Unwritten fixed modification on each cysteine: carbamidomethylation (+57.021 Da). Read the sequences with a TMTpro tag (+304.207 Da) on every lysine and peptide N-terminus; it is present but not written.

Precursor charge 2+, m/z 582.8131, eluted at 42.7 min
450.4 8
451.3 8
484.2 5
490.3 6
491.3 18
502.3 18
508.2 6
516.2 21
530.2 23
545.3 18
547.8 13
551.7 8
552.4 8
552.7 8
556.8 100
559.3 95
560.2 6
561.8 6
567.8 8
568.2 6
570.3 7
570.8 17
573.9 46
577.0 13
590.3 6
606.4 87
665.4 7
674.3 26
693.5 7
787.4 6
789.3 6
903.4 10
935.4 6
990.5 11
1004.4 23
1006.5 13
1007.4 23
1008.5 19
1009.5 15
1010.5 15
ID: ADDSPLSR 0.99
Modifications: only the fixed ones
Molecular formula: C42[13C]7H82N12[15N]2O18
Matched intensity: 42%
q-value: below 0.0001
From protein: Geranylgeranyl diphosphate reductase (KY5_0867c, A0A291Q323)
Organism: Streptomyces formicae
Order not fixed by the main ion series: S4-L6
Annotation:
ion	m/z
y(5)	559.3
y(6) +D	674.3
y(7) +D	789.3
b(2) +AD	491.3
b(3) +D	606.4
b(6) +SPL	903.4
b(7) +S	990.5
a(4)	665.4
precursor-H2O^2	573.9
y(5) iso1	560.2

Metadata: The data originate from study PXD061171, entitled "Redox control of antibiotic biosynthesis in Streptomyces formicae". Material from Streptomyces formicae was analysed. Conditions of this sample: material: whole-cell biomass; medium: SFM agar; time: 5 days growth. Digestion of the proteins employed trypsin. Note that the data were acquired on Orbitrap Eclipse with CID fragmentation. Fragment m/z values are accurate only to about 0.5.